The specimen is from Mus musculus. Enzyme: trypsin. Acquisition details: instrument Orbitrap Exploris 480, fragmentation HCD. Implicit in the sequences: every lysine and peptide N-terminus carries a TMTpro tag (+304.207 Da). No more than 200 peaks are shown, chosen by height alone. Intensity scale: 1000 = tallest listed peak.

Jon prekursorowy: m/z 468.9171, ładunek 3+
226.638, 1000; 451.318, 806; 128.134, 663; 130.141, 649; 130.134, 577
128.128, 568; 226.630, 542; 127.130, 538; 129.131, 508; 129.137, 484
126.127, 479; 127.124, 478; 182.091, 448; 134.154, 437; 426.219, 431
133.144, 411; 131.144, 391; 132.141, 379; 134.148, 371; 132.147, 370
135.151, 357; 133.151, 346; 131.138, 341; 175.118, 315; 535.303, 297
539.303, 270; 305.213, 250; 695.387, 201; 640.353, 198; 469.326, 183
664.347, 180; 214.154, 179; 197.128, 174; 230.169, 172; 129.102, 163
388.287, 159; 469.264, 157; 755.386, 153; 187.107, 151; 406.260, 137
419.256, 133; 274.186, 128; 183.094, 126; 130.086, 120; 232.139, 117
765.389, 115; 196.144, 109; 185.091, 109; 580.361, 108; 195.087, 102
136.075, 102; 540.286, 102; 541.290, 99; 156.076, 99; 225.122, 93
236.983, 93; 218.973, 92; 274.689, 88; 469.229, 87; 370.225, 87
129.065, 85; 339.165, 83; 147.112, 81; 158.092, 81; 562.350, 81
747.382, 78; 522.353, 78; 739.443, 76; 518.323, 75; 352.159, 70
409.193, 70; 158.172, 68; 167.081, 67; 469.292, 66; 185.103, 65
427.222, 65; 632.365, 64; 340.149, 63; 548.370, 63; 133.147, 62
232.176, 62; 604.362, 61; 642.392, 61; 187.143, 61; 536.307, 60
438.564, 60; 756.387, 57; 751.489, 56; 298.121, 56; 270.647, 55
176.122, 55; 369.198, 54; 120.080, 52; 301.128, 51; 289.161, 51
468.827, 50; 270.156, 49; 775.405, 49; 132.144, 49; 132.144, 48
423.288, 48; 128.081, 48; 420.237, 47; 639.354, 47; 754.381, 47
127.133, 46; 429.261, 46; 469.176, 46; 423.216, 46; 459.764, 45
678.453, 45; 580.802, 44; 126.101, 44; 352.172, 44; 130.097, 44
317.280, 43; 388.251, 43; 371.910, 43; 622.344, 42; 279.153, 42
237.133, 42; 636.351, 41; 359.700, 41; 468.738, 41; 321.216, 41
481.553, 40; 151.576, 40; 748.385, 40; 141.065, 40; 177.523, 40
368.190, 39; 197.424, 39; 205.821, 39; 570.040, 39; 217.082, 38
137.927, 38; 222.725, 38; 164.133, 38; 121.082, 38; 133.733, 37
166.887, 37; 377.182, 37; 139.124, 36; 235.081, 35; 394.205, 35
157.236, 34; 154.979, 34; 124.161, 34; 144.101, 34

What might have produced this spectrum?
TEETTLGHGR
Posterior probability: 0.99

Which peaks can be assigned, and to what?
128.13 tag reporter, 130.14 tag reporter, 130.13 tag reporter, 128.13 tag reporter, 127.13 tag reporter, 129.13 tag reporter, 129.14 tag reporter, 126.13 tag reporter, 127.12 tag reporter, 134.15 tag reporter, 426.22 y4, 133.14 tag reporter, 131.14 tag reporter, 132.14 tag reporter, 134.15 tag reporter, 132.15 tag reporter, 135.15 tag reporter, 133.15 tag reporter, 131.14 tag reporter, 175.12 y1, 535.30 b2, 539.30 y5, 305.21 cleaved tag, 640.35 y6, 664.35 b3, 406.26 b1, 232.14 y2, 765.39 b4, 158.09 y1-NH3, 747.38 b4-H2O, 409.19 y4-NH3, 185.10 y3++, 427.22 y4 isotope, 133.15 tag reporter, 536.31 b2 isotope, 176.12 y1 isotope, 369.20 y3, 270.16 y5++, 132.14 tag reporter, 132.14 tag reporter, 127.13 tag reporter, 352.17 y3-NH3, 622.34 y6-H2O, 636.35 a3, 748.39 b4-H2O isotope

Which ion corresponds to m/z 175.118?
The ion observed at m/z 175.118 is y1. It represents the last residue (R), charge 1+.

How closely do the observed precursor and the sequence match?
The computed m/z is 468.9183; the error is therefore -2.5 ppm.

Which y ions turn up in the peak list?
y1, y2, y3, y4, y5 and y6.

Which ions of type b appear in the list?
b1, b2, b3 and b4.